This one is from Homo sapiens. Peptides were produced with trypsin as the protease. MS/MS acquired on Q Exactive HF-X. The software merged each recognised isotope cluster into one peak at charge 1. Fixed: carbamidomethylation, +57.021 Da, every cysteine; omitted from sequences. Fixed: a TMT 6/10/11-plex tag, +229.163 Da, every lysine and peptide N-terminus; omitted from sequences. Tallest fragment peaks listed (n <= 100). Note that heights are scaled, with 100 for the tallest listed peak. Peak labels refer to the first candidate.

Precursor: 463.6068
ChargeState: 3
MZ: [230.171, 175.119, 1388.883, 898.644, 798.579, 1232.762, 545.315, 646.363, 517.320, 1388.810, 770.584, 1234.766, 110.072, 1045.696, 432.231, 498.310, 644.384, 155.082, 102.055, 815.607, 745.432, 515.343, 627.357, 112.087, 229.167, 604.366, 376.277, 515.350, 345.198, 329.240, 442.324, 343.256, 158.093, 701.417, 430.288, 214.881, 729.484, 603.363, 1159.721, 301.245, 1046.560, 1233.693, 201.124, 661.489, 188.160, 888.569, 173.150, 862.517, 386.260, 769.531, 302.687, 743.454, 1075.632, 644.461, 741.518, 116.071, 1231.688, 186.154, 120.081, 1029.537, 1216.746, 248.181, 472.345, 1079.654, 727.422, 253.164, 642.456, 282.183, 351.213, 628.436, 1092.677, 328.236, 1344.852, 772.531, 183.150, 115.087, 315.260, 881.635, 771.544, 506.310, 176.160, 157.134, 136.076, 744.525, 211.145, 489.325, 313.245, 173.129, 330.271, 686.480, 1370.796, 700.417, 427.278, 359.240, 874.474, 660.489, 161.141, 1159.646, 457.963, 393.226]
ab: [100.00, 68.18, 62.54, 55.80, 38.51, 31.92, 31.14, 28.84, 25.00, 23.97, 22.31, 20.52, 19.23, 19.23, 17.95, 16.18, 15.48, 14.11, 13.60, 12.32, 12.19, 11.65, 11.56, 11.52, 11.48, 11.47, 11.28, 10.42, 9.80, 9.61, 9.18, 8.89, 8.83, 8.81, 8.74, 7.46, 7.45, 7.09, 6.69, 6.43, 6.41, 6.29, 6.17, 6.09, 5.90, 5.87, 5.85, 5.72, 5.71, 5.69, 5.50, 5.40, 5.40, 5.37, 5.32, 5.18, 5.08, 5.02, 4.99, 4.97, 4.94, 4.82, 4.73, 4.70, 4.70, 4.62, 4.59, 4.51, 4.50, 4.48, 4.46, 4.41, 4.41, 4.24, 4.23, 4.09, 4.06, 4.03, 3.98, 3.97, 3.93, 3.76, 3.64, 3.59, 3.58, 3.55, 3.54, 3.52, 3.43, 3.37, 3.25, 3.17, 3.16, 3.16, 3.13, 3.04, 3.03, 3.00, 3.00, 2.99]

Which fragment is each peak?
m/z 102.06: E immonium
m/z 112.09: R-NH3 immonium
m/z 158.09: y1-NH3
m/z 175.12: y1
m/z 230.17: tag ion
m/z 315.26: a1
m/z 343.26: b1
m/z 427.28: y3-NH3
m/z 430.29: b2
m/z 489.33: a3
m/z 515.34: y4
m/z 517.32: b3
m/z 627.36: y5-NH3
m/z 644.38: y5
m/z 646.36: b4
m/z 727.42: b5-H2O
m/z 743.45: y6
m/z 745.43: b5
m/z 874.47: b6
m/z 1029.54: y9-NH3
m/z 1046.56: y9
m/z 1388.81: precursor

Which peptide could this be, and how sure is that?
{"LSSEVEALRR": "very strong"}

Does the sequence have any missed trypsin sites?
1 altogether: after R9.

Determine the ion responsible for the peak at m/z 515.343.
The signal at m/z 515.343 corresponds to y4, namely the last 4 residues (ALRR), charge 1+.

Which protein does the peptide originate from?
Desmoplakin (DSP, P15924), residues 1657 to 1666.